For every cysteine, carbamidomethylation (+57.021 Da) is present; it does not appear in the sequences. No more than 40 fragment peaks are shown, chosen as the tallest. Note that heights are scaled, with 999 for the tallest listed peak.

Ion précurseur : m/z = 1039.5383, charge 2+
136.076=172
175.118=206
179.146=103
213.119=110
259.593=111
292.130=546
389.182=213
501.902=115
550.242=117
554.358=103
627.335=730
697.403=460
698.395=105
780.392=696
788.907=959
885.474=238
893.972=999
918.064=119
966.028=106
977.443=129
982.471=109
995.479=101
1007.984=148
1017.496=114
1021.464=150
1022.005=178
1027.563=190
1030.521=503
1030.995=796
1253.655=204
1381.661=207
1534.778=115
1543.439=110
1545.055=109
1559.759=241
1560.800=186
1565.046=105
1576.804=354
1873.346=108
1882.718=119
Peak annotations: y1+ 175.12 | y6+ 697.40 | y9+ 1027.56 | y11+ 1253.66 | y11++ 627.34 | y14+ 1576.80 | y14++ 788.91 | y16++ 893.97 | b2+ 292.13 | b3+ 389.18 | b12+ 1381.66 | y14-NH3+ 1559.76 | y14-NH3++ 780.39 | precursor-H2O++ 1030.52 | imm Y 136.08
Proposed sequence: YQPLPPEPESSRPPLSQR
Estimated confidence: 90%
Chemical formula: C92H144N26O29
Monoisotopic mass: 2077.0593 Da
Mass error: +1.3 ppm
Intensity explained: 64%
Observed mass: 2077.062 Da
Order not shown by the fragments: Y1-Q2, P5-E7, P8-E9, S10-R12, P13-Q17

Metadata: Experimental condition: run type: standard. Acquired with HCD fragmentation. The peptides are synthetic standards.